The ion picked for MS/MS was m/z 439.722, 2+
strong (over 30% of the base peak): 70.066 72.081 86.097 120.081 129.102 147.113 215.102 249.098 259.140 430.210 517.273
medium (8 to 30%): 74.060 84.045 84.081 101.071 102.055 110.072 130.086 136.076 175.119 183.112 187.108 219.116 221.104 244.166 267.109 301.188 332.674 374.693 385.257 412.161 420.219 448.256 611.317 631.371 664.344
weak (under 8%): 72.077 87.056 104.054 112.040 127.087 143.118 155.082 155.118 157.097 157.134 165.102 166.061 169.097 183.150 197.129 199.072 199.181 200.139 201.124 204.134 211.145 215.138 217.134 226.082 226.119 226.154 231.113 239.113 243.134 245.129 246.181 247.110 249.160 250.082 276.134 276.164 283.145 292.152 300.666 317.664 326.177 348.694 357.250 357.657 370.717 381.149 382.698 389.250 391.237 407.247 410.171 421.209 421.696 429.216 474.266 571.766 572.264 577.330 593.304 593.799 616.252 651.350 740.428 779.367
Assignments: 70.066 = P immonium; 72.081 = V immonium; 74.060 = T immonium; 120.081 = F immonium; 175.119 = y1; 187.108 = a2; 215.102 = b2; 259.140 = y5++; 276.164 = y2; 332.674 = y6++; 420.219 = y4; 517.273 = y5; 664.344 = y6; 779.367 = y7
Peptide: VDFPGSTR
Probability: 0.99
PTMs: none
Formula: C38H59N11O13
Intensity explained: 35%
Backbone bonds with an ion: 6 of 7
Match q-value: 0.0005
Protein's organism: Psylliodes chrysocephalus

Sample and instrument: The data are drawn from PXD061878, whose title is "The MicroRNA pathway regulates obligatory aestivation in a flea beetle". Organism: Psylliodes chrysocephalus. Experimental condition: material: whole body, adult females (pool of 4). The protease here was trypsin. How were the spectra acquired? On Q Exactive, using HCD.